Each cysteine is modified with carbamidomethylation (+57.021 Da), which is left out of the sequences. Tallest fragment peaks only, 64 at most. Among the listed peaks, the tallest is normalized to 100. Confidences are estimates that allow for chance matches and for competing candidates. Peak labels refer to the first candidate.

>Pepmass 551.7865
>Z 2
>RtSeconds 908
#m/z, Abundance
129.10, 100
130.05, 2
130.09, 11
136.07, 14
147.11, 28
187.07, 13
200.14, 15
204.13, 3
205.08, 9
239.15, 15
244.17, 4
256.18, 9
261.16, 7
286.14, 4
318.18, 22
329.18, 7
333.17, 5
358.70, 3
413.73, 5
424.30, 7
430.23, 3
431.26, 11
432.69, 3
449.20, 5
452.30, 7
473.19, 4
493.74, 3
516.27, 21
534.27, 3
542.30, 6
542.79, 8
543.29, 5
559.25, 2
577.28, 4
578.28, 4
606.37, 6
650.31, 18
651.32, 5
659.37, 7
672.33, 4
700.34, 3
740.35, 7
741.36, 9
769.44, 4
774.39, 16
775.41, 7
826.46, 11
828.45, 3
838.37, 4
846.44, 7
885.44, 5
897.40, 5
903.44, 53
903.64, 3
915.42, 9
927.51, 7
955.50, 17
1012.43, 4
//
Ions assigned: 147.11 (y1 +K), 204.13 (y2 +G), 261.16 (y3 +G), 318.18 (y4 +G), 431.26 (y5 +I), 659.37 (y7 +DI), 774.39 (y8 +D), 903.44 (y9 +E), 516.27 (y10(2+) +K), 200.14 (b2 +AK), 329.18 (b3 +E), 559.25 (b5 +DD), 672.33 (b6 +I), 129.10 (y1-H2O), 130.09 (y1-NH3), 885.44 (y9-H2O), 542.79 (precursor-H2O(2+)), 543.29 (precursor-NH3(2+)), 473.19 (int(EDDI))
Putative IDs:
- AKEDDIIGGGK | 90%
Chemical formula: C46H79N13O18 | Calculated monoisotopic mass: 1101.5666 Da | Precursor mass error: -7.4 ppm | Share of listed intensity explained: 56% | Bond coverage: 10 of 10 | Species: Caenorhabditis elegans | Observed mass: 1101.558 Da | Residues whose order the peaks leave open: none

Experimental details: The sample derives from Caenorhabditis elegans. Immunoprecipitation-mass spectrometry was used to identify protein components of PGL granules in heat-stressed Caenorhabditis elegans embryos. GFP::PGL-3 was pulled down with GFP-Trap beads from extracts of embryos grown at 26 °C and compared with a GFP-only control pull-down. Digestion: trypsin. These are HCD spectra acquired on Orbitrap Exploris 480.